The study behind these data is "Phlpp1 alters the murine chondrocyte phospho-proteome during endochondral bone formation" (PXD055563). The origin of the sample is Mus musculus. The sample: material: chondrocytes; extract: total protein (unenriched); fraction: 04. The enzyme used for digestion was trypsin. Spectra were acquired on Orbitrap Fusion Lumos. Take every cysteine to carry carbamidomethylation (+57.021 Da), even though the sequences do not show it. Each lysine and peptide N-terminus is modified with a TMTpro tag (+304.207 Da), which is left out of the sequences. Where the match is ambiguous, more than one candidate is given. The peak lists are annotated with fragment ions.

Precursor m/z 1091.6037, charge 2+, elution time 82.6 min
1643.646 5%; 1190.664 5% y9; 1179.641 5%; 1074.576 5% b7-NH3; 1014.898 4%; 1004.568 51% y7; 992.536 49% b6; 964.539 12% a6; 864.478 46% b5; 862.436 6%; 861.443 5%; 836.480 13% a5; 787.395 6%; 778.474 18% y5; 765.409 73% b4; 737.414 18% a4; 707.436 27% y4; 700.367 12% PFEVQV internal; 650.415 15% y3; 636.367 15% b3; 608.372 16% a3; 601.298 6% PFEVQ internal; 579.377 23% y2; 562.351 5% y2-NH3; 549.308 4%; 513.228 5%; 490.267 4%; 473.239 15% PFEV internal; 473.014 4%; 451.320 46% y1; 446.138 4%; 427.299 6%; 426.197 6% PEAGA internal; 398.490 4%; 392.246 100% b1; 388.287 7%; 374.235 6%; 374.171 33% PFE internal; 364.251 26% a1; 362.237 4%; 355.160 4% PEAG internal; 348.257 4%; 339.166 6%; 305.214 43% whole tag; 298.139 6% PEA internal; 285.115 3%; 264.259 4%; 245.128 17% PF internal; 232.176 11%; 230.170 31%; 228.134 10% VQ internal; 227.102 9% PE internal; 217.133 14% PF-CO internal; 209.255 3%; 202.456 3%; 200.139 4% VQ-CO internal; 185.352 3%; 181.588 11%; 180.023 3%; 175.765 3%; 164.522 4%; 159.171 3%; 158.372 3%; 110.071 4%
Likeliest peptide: SPFEVQVSPEAGAQK - 99%
Chemical formula: C85[13C]14H158N20[15N]4O30
Precursor error: +0.1 ppm
Matched intensity: 81%
Source protein: Filamin-C (Flnc, Q8VHX6)
Position in protein: 560-574
Organism: Mus musculus
Order not shown by the fragments: P2-F3, V7-S8, P9-E10